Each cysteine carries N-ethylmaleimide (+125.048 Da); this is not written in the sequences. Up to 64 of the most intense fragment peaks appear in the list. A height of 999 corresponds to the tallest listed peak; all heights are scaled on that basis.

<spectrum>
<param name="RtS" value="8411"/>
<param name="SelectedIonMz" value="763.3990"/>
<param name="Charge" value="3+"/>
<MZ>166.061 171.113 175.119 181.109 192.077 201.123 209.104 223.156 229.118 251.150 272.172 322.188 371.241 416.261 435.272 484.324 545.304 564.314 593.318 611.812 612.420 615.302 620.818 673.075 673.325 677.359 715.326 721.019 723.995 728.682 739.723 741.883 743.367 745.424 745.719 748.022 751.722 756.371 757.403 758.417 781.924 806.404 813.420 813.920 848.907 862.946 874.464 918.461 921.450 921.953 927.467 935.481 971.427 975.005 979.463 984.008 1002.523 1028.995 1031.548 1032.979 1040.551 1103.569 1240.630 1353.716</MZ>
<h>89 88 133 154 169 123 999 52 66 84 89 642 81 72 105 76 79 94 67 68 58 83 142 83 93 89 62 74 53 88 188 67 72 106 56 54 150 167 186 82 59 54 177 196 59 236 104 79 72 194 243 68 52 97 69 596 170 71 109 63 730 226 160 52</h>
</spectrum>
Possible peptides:
- AHLLEIEELHTQETVELQR	near certain, 99%
Mods: none
Intensity explained: 70%
Cleavages seen: 16 of 18
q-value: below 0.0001
Source protein: Golgi microtubule-associated protein, isoform D (Gmap, A0A4D6K5M0)
Location: 1024-1042
Species: Drosophila melanogaster
Assignments: 175.119 y1, 181.109 a2, 201.123 TV internal, 209.104 b2, 223.156 HL-CO internal, 229.118 VE internal, 251.150 HL internal, 322.188 b3, 416.261 y3, 435.272 b4, 545.304 y4, 564.314 b5, 593.318 b10++, 611.812 y10-H2O++, 620.818 y10++, 677.359 y11++, 739.723 y18+++, 741.883 y12++, 745.424 y6, 757.403 parent-H2O+++, 806.404 y13++, 862.946 y14++, 874.464 y7, 918.461 y15-H2O++, 927.467 y15++, 935.481 b8, 975.005 y16-H2O++, 984.008 y16++, 1002.523 y8, 1031.548 y17-H2O++, 1040.551 y17++, 1103.569 y9, 1240.630 y10, 1353.716 y11

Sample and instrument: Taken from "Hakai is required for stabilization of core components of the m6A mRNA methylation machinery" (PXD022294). Sample organism: Drosophila melanogaster. Conditions of this sample: strain: S2R+; material: cells; genotype: control knockdown (lacZ dsRNA). Proteins were subjected to digestion with trypsin. Setup: Q Exactive Plus, HCD.